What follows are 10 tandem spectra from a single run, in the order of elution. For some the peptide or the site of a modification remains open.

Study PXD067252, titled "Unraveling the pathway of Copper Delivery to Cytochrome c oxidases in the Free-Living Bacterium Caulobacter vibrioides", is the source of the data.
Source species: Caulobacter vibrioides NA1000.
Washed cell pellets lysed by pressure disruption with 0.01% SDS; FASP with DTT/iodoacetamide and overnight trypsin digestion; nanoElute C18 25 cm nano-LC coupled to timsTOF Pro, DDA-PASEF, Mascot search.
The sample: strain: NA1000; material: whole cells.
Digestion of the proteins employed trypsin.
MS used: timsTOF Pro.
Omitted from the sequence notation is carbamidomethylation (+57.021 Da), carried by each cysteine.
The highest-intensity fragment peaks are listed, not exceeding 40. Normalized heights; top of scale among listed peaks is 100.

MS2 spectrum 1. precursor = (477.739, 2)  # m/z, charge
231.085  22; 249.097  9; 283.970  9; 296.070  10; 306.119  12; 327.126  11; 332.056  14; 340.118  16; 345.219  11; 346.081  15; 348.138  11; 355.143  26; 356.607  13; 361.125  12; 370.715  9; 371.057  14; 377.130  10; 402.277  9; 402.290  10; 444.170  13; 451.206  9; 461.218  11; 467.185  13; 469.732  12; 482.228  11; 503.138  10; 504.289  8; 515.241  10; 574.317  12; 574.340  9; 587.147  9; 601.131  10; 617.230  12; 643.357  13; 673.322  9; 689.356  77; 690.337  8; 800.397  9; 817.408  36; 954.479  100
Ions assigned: nothing assigned
Putative IDs: unidentified
Precursor neutral mass: 953.463 Da

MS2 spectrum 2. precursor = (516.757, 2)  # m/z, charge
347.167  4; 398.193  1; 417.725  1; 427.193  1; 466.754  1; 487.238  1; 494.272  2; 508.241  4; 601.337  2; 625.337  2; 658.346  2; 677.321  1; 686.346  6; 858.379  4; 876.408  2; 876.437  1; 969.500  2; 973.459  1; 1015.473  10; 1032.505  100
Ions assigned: 347.167 -> y3 +GDR; 876.408 -> y8; 686.346 -> b6; 858.379 -> b8 +GD; 427.193 -> b4-NH3; 508.241 -> prec-NH3++; 1032.505 -> prec
Putative IDs:
1. RSEALEGDR (confidence 0.35)
2. RAESLEGDR (confidence 0.20)
3. something unlisted (confidence 0.45)
More than one sequence is compatible with the scan.
Precursor neutral mass: 1031.499 Da

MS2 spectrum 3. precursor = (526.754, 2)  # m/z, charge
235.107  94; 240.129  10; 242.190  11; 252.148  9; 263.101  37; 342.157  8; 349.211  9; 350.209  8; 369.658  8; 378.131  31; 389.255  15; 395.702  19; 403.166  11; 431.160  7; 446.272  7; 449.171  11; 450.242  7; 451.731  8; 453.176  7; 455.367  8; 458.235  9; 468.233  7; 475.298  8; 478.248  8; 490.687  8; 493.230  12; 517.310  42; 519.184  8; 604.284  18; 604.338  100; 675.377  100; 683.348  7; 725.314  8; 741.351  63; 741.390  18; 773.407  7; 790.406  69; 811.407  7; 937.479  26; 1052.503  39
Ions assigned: nothing assigned
Putative IDs: unassigned
Precursor neutral mass: 1051.493 Da

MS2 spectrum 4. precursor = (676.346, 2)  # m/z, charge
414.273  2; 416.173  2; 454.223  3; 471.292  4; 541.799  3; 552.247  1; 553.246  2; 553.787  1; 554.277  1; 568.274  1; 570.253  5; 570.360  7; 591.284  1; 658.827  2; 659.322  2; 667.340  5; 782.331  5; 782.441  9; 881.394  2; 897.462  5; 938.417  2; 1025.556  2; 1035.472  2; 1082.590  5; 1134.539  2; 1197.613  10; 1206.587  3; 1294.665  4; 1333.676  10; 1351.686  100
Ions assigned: 1082.590 -> y10; 541.799 -> y10++; 1197.613 -> y11 +D; 667.340 -> prec-H2O++; 1351.686 -> prec
Putative IDs:
1. PGDDEVIATAHVK (confidence 0.60)
2. something unlisted (confidence 0.40)
Precursor neutral mass: 1350.677 Da

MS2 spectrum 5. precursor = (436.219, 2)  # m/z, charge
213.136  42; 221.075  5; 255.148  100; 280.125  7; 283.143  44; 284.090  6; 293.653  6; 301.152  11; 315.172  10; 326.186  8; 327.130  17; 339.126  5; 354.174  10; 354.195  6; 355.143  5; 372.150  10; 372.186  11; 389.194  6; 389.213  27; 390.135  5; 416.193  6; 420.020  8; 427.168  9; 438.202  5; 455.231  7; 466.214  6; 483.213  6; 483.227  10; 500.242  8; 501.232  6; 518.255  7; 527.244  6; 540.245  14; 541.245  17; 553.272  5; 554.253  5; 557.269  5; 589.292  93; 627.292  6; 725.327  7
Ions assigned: nothing assigned
Putative IDs: not identified
Precursor neutral mass: 870.423 Da

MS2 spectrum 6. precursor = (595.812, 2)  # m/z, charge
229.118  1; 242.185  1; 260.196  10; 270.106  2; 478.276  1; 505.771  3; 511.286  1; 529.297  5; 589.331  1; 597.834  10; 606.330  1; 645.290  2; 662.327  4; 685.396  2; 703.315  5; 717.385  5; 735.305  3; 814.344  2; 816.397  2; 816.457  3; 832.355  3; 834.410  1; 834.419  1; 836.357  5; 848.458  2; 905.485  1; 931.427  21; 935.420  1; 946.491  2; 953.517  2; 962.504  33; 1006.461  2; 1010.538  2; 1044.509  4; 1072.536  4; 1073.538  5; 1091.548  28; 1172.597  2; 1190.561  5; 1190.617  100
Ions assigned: 260.196 -> y2 +LK; 905.485 -> y7; 962.504 -> y8 +G; 229.118 -> b2 +DL; 931.427 -> b8; 1044.509 -> b9 +L; 242.185 -> y2-H2O; 529.297 -> y9-H2O++; 1190.617 -> prec
Putative IDs:
1. DLGCIRDTLK (confidence 0.65)
2. something unlisted (confidence 0.35)
Precursor neutral mass: 1189.609 Da
Likely also present: AIAVTSDCTPR (2+), giving 735.305 -> y6; 836.357 -> y7; 935.420 -> y8; 1006.461 -> y9

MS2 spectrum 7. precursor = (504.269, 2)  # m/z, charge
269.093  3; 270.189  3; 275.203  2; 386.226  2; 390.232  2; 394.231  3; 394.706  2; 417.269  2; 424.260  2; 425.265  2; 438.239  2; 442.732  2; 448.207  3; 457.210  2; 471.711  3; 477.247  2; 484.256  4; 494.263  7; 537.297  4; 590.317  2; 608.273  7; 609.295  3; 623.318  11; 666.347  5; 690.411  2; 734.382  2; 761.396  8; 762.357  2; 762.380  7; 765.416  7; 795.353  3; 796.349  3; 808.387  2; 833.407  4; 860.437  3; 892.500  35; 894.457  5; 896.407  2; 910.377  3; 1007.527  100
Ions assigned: 494.263 -> y4; 623.318 -> y5 +E; 892.500 -> y7 +IR; 762.380 -> b6; 833.407 -> b7 +A; 477.247 -> y4-NH3; 761.396 -> y6-H2O; 438.239 -> y7-NH3++; 734.382 -> a6; 1007.527 -> prec
Putative IDs:
1. DIRETFAR (confidence 0.80)
2. something unlisted (confidence 0.20)
Precursor neutral mass: 1006.523 Da

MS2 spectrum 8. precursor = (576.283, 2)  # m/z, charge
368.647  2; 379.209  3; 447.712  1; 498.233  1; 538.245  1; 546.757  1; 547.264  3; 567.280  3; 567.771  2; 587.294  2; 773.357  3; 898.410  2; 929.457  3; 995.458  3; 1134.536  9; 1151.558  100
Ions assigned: nothing assigned
Putative IDs: no peptide assigned
Precursor neutral mass: 1150.551 Da

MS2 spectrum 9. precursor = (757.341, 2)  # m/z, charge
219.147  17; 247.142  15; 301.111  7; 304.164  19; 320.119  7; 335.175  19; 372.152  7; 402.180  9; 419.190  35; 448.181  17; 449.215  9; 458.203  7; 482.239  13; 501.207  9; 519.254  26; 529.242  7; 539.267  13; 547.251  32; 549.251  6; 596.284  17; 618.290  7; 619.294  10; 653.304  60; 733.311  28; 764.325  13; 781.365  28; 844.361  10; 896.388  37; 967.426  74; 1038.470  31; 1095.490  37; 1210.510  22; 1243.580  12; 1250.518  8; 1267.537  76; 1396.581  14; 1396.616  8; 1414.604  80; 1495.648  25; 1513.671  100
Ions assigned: nothing assigned
Putative IDs: not identified
Precursor neutral mass: 1512.667 Da

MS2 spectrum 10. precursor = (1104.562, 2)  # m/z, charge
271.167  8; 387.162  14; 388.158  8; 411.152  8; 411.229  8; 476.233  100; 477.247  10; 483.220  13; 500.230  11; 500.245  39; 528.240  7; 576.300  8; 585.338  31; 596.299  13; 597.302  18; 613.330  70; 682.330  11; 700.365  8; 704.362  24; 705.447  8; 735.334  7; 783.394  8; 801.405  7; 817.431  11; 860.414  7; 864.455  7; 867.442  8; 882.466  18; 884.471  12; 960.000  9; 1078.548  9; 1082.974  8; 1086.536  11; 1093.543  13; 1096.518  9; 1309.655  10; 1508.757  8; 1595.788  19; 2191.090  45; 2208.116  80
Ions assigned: nothing assigned
Putative IDs: unidentified
Precursor neutral mass: 2207.109 Da
Several fragments fit a peptide of similar m/z: NASNLISTVTNNYINIAEQK (2+), giving 387.162 -> b4; 500.245 -> b5; 613.330 -> b6; 700.365 -> b7; 801.405 -> b8